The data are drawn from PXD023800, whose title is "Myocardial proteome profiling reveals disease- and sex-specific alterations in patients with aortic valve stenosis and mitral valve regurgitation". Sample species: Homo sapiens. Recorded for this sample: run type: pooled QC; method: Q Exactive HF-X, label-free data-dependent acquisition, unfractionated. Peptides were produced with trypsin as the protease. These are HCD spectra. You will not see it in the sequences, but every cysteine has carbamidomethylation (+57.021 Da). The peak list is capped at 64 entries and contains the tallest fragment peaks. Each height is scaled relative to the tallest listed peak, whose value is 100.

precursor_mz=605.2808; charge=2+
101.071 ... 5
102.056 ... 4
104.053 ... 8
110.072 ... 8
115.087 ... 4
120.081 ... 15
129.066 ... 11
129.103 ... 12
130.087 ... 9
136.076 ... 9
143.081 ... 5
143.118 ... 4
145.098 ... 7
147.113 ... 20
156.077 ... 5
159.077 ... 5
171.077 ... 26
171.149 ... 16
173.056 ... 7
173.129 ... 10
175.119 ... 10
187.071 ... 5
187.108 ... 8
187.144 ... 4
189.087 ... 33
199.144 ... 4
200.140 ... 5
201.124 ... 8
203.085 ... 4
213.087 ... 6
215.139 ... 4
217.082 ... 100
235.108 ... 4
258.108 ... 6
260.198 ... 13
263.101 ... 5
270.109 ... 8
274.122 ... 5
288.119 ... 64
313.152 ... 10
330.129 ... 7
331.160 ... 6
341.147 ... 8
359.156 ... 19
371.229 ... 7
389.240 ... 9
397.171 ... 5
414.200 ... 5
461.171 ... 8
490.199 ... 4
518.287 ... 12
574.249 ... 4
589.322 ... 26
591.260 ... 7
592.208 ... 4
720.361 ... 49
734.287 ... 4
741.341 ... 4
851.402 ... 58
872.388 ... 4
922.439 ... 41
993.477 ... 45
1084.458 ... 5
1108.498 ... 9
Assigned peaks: y(1) +K 147.113, y(2) +L 260.198, y(3) +E 389.240, y(4) +E 518.287, y(5) +A 589.322, y(6) +M 720.361, y(7) +M 851.402, y(8) +A 922.439, y(9) +A 993.477, y(10) +D 1108.498, b(2) +TD 217.082, b(3) +A 288.119, b(4) +A 359.156, b(5) +M 490.199, y(1)-H2O 129.103, y(1)-NH3 130.087, y(3)-H2O 371.229, b(3)-H2O 270.109, b(4)-H2O 341.147, a(2) 189.087, a(4) 331.160, int AA-CO 115.087, int AA 143.081, int DA-CO 159.077, int DA 187.071, int AM 203.085, int DAA 258.108, int AAM 274.122, int AEE 330.129, int MAEE 461.171, E immonium 102.056, M immonium 104.053
Call: TDAAMMAEELK (confidence 99%)
Mods: none; Monoisotopic mass: 1208.5417 Da; Precursor error: +4.4 ppm; Explained intensity: 72%; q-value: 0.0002; Order taken from the database: none